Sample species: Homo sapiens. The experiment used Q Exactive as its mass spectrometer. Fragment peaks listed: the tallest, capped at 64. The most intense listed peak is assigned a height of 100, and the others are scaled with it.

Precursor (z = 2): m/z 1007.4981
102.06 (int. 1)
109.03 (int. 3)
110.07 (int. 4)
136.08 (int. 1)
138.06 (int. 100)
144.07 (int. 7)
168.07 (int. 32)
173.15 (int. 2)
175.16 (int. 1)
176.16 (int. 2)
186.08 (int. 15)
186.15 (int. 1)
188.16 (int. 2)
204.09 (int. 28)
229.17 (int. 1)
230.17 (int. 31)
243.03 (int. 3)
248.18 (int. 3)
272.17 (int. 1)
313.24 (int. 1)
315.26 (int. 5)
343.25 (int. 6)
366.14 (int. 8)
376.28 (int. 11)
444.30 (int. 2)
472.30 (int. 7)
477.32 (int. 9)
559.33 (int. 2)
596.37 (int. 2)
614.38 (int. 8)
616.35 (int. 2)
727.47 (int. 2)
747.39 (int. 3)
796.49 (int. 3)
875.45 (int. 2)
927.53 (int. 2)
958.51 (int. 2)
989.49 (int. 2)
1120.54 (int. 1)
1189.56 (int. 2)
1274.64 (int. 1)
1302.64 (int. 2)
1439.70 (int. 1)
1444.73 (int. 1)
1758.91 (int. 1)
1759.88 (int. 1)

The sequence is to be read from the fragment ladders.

The precursor ion (m/z 1007.4981, charge 2+) has a neutral mass of 2012.982 Da.

The y series is read from the C-terminus and starts from water plus a proton (19.018):
y1 376.28: +357.26 = K(+229.16)
y2 477.32: +101.04 = T
y3 614.38: +137.06 = H
y4 727.47: +113.09 = L/I
Interval from the last y ion to the full peptide (MH+): 1286.52 = a gap, left open

The b-ion series, read from the N-terminus, with a start of 1.007 (one proton):
b1 343.25: +342.24 = L/I with the terminal +229.16
b2 472.30: +129.05 = E
b3 559.33: +87.03 = S
b4 616.35: +57.02 = G
b5 747.39: +131.04 = M
b6 875.45: +128.06 = Q
b7 989.49: +114.04 = N
b8 1120.54: +131.05 = M

Given the precursor mass, the b ion at 1120.54 and the y ion at 727.47 break bonds that are 166.99 apart: S(+79.97)

The peptide comes out as [+229.1629]-LESGMQNMS[+79.9663]IHTK[+229.1629], calculated mass 2012.983 Da. Caveat: nothing in these steps tells L from I.

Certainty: 99%
Peak annotations: 230.17 is intact tag | 376.28 is y1 | 477.32 is y2 | 614.38 is y3 | 472.30 is b2 | 343.25 is b1 | 315.26 is a1 | 110.07 is immonium H | 747.39 is b5 | 796.49 is y5-H3PO4 | 875.45 is b6 | 444.30 is a2 | 616.35 is b4 | 559.33 is b3 | 989.49 is b7 | 958.51 is precursor-H3PO4(2+) | 596.37 is y3-H2O | 1189.56 is b9-H3PO4 | 727.47 is y4 | 927.53 is y6-H3PO4 | 1302.64 is b10-H3PO4 | 1439.70 is b11-H3PO4 | 1120.54 is b8 | 1444.73 is y11-H3PO4 | 102.06 is immonium E